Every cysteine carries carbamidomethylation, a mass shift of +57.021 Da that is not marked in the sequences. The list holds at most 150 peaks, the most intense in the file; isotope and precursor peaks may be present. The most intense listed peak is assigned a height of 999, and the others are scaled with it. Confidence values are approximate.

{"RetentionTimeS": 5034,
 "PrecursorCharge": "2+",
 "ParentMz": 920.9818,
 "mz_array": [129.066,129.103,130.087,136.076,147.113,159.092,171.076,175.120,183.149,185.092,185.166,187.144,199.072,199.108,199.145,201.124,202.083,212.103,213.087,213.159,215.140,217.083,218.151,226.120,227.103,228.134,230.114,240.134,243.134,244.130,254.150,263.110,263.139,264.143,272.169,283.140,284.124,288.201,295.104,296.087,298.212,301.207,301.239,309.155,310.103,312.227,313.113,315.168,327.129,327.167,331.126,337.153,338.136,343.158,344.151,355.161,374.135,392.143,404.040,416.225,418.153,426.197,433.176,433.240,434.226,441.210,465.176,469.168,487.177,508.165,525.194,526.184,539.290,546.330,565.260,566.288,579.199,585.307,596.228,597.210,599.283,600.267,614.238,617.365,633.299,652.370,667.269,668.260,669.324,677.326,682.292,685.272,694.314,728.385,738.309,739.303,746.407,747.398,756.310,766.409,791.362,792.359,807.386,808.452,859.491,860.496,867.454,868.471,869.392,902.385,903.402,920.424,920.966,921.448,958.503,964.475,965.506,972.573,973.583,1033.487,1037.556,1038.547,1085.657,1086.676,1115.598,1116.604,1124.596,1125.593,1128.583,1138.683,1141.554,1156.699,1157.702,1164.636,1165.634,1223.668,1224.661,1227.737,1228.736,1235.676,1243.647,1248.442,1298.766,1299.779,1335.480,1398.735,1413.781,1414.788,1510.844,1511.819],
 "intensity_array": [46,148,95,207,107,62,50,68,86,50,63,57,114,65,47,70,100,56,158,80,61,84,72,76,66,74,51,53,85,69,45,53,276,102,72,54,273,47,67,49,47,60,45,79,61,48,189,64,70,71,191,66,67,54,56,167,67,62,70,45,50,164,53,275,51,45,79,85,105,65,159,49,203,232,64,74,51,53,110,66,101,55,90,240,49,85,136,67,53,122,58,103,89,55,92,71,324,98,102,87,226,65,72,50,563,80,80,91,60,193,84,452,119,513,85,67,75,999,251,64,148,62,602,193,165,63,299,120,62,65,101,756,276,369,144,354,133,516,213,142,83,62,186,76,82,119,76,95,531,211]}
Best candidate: ESNPDAAAILLEAINTAK (prob. 0.99)
Modified residues: none | Formula: C79H133N21O29 | Mass error: -4.8 ppm | Backbone bonds with an ion: 15 of 17 | Protein: Uncharacterized protein (PBR_0402, D8DUC9) | Protein positions: 488-505 | Species: Segatella baroniae | Order not fixed by the main ion series: E1-S2, N15-T16
Ion assignments: 129.103 y1-H2O | 130.087 y1-NH3 | 147.113 y1 | 185.092 int PD-CO | 199.072 b2-H2O | 201.124 y2-NH3 | 212.103 int NP | 213.087 int PD | 215.140 int LE-CO | 217.083 b2 | 218.151 y2 | 228.134 int IN | 243.134 int LE | 284.124 int PDA | 298.212 int AIL | 313.113 b3-H2O | 327.129 int NPD | 331.126 b3 | 355.161 int PDAA | 426.197 int PDAAA | 433.240 y4 | 525.194 b5-H2O | 526.184 b5-NH3 | 546.330 y5 | 596.228 b6-H2O | 597.210 b6-NH3 | 614.238 b6 | 617.365 y6 | 667.269 b7-H2O | 668.260 b7-NH3 | 685.272 b7 | 728.385 y7-H2O | 738.309 b8-H2O | 739.303 b8-NH3 | 746.407 y7 | 756.310 b8 | 859.491 y8 | 860.496 y8 13C | 869.392 b9 | 964.475 b10-H2O | 972.573 y9 | 973.583 y9 13C | 1085.657 y10 | 1138.683 y11-H2O | 1156.699 y11 | 1157.702 y11 13C | 1227.737 y12 | 1228.736 y12 13C | 1298.766 y13 | 1299.779 y13 13C | 1413.781 y14 | 1414.788 y14 13C | 1510.844 y15
Likely interfering peptide: NSESSIVSGLTSIFNASK (2+), giving 202.083 b2 | 766.409 y7 | 867.454 y8 | 1124.596 y11 | 1223.668 y12

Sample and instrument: This sample is of Segatella baroniae B14 origin. Protein extraction, SDS-PAGE, in-gel tryptic digest, STAGE tips; nano-LC (C18, 110 min gradient) on Q Exactive HF-X, label-free quantification with MaxQuant. Sample details: strain: B14; material: cells; medium: M2-B. The protein sample was treated with trypsin for digestion. Fragmentation was carried out by HCD.